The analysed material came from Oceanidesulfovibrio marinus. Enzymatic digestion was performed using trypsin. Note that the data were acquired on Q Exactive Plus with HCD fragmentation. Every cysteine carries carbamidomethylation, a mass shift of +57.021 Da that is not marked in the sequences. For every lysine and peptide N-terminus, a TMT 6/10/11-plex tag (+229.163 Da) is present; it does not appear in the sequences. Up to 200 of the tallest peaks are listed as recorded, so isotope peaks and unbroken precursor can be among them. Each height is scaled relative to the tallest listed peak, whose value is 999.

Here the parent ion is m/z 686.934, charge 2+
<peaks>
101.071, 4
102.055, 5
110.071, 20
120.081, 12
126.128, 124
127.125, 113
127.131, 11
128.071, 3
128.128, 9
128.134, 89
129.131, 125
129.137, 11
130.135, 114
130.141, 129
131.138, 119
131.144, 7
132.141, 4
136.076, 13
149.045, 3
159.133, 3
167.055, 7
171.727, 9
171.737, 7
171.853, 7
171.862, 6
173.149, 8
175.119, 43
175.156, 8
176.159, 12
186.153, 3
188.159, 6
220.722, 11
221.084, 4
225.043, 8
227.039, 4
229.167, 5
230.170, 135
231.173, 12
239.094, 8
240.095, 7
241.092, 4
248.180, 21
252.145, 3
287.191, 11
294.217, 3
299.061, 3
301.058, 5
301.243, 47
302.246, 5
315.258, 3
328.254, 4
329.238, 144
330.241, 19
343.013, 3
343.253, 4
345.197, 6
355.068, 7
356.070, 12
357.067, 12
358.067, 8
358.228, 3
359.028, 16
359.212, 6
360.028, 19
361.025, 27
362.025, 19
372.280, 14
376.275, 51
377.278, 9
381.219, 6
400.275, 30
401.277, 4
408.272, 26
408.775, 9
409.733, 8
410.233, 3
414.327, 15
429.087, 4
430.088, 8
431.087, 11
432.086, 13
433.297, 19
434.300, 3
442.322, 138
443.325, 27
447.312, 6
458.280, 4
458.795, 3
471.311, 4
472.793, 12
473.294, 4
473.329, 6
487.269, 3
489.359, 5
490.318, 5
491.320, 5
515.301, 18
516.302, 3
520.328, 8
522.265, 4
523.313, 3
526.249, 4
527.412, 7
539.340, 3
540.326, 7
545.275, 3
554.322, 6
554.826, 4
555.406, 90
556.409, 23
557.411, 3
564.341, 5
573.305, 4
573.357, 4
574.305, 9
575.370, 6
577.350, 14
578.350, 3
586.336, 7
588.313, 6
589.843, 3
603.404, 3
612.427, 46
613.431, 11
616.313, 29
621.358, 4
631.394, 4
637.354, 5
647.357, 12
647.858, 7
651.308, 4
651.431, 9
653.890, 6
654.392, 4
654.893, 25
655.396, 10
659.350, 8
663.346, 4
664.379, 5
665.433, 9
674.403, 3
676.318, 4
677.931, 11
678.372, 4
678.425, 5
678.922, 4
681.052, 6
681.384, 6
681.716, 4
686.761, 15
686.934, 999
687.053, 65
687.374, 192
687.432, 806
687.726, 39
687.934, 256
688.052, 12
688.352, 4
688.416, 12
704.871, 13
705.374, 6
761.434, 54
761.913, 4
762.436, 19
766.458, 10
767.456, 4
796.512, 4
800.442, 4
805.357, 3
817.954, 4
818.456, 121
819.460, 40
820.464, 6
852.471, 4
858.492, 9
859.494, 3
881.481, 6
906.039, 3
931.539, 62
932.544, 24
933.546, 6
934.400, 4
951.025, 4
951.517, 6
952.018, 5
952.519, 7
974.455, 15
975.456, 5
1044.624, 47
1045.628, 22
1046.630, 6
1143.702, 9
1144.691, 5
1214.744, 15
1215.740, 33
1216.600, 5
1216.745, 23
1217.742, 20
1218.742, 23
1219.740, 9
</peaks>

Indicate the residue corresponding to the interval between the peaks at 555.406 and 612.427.
The difference is 57.021, which corresponds to glycine (G), residue mass 57.021.

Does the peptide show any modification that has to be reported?
None.

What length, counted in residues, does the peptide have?
A total of 10 residues.

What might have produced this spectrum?
VIIGPSGSGK
Est. probability: 0.99

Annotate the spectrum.
prec++ = 686.934; prec++ M+1 = 687.432; prec++ M+2 = 687.934; b1 = 329.238; b2 = 442.322; whole tag = 230.170; reporter = 130.141; reporter = 129.131; reporter = 126.128; y7 = 818.456; reporter = 131.138; reporter = 130.135; reporter = 127.125; b3 = 555.406; reporter = 128.134; y8 = 931.539; y6 = 761.434; y1 = 376.275; y9 = 1044.624; a1 = 301.243; b4 = 612.427; y7 M+1 = 819.460; b2 M+1 = 443.325; y8 M+1 = 932.544; b3 M+1 = 556.409; y9 M+1 = 1045.628; y6 M+1 = 762.436; y2 = 433.297; b1 M+1 = 330.241; a2 = 414.327; y4 = 577.350; y5-NH3 = 647.357; whole tag M+1 = 231.173; reporter = 127.131; b4 M+1 = 613.431; reporter = 129.137; prec-H2O++ = 677.931; y1 M+1 = 377.278; reporter = 128.128; y7++ = 409.733; y3 = 520.328; a3 = 527.412; reporter = 131.144; y8 M+2 = 933.546; y6++ = 381.219; y7 M+2 = 820.464; y9 M+2 = 1046.630; a1 M+1 = 302.246; y5 = 664.379; b6 = 796.512; reporter M+1 = 132.141; y7-H2O = 800.442; y2 M+1 = 434.300; y7++ M+1 = 410.233; y4 M+1 = 578.350; b3 M+2 = 557.411
Likely co-fragmented peptide: GLPPEEFAER, charge 2, m/z 687.37; its peaks: y1 = 175.119; b2 = 400.275; y4 = 522.265; y5 = 651.308; b6 = 852.471; y8 = 974.455